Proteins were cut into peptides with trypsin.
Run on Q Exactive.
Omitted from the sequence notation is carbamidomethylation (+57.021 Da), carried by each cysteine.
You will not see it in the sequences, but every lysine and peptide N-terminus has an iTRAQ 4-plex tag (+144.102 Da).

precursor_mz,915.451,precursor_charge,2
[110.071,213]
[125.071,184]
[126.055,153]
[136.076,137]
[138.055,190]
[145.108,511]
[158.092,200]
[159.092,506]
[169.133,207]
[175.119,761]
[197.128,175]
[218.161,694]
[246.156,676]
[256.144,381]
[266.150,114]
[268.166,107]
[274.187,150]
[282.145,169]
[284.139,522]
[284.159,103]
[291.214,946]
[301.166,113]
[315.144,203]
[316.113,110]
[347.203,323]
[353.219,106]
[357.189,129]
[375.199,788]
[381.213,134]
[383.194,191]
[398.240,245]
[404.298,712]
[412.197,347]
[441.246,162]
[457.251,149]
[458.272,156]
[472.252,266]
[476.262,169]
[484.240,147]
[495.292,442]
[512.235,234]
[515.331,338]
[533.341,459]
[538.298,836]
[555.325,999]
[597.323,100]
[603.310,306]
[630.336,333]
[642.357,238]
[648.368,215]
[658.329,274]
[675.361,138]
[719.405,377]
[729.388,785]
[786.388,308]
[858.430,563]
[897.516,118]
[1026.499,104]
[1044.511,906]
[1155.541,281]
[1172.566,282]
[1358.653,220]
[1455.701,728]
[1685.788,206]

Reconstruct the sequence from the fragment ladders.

The neutral mass calculated from the precursor m/z 915.451 and charge 2+ is 1828.887 Da.

y series | from C-terminus | start H2O + H+ (19.018):
y1 175.119: +156.101 = R
y2 274.187: +99.068 = V
y4 458.272: +184.085 = a gap that could be P + S
y5 555.325: +97.053 = P
y6 642.357: +87.032 = S
y7 729.388: +87.031 = S
y8 858.430: +129.042 = E
y9 1044.511: +186.081 = W
y10 1172.566: +128.055 = Q
y11 1358.653: +186.087 = W
y12 1455.701: +97.048 = P
Gap between the last y ion and the whole peptide (MH+): 374.19 = a gap that could be E + T, or M + V, after taking off the terminal +144.10

b ladder as read from the N-terminus, with a proton (1.007) as the base:
b1 246.156: +245.149 = T with the terminal +144.10
b2 375.199: +129.043 = E
b3 472.252: +97.053 = P
b4 658.329: +186.077 = W
b5 786.388: +128.059 = Q

Combined: TEPWQWESSP(184.085 Da)VR. These steps give only the mass of each gap.

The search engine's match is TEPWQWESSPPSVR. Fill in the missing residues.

Gap 184.085 -> PS (184.085)
Calculated mass 1828.887 Da; observed 1828.887 Da.

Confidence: 99%
Peak labels: cleaved tag (145.108), y1-NH3 (158.092), imm W (159.092), y1 (175.119), a1 (218.161), b1 (246.156), internal-PW-CO (256.144), internal-PSV-H2O (266.150), y2 (274.187), internal-SPP (282.145), internal-PW (284.139), internal-PSV (284.159), internal-WQ (315.144), a2 (347.203), b2-H2O (357.189), b2 (375.199), internal-PPSV (381.213), internal-PWQ (412.197), y4-NH3 (441.246), y4 (458.272), b3 (472.252), y5-NH3 (538.298), y5 (555.325), a4 (630.336), y6 (642.357), b4 (658.329), y7 (729.388), b5 (786.388), y8 (858.430), y9-H2O (1026.499), y9 (1044.511), y10-NH3 (1155.541), y10 (1172.566), y11 (1358.653), y12 (1455.701)